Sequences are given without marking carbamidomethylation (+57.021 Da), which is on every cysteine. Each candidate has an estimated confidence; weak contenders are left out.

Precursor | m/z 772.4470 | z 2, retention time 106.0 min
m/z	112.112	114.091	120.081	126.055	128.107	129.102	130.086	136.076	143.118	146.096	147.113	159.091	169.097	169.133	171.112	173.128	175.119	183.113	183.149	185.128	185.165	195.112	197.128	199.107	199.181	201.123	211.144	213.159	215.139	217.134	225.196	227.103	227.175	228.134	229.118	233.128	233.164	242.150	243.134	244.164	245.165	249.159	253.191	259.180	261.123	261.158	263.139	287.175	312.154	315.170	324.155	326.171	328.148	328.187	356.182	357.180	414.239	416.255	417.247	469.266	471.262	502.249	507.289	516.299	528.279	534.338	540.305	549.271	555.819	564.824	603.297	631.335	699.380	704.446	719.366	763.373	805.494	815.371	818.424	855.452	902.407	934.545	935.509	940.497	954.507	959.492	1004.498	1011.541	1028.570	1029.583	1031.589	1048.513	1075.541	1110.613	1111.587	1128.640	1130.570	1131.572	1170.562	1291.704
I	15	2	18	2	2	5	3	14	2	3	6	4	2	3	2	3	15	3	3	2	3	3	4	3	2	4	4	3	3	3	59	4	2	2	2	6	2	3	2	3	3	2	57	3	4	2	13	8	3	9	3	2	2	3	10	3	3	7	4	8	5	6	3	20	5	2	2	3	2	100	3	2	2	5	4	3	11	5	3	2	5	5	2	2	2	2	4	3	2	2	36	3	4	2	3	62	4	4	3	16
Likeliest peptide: (+26)-LLYPPETGLFLVR (fair)
Matched peaks: 175.119 y1 | 534.338 y4 | 704.446 y6 | 805.494 y7 | 934.545 y8 | 1031.589 y9 | 516.299 y9^2+ | 1128.640 y10 | 564.824 y10^2+ | 1291.704 y11 | 253.191 b2 | 416.255 b3 | 507.289 y9-H2O^2+ | 555.819 y10-H2O^2+ | 112.112 a1 | 225.196 a2 | 143.118 internal-GL-CO | 171.112 internal-GL | 185.165 internal-LV-CO | 195.112 internal-PP | 199.107 internal-PE-CO | 213.159 internal-LV | 227.103 internal-PE | 233.128 internal-YP-CO | 233.164 internal-LF-CO | 261.123 internal-YP | 261.158 internal-LF | 324.155 internal-PPE | 328.148 internal-PET | 471.262 internal-LYPP | 120.081 immonium F | 136.076 immonium Y

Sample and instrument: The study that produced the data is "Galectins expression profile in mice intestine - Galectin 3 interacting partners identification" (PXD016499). Sample species: Mus musculus. The proteins underwent trypsin digestion. Which fragmentation method? HCD.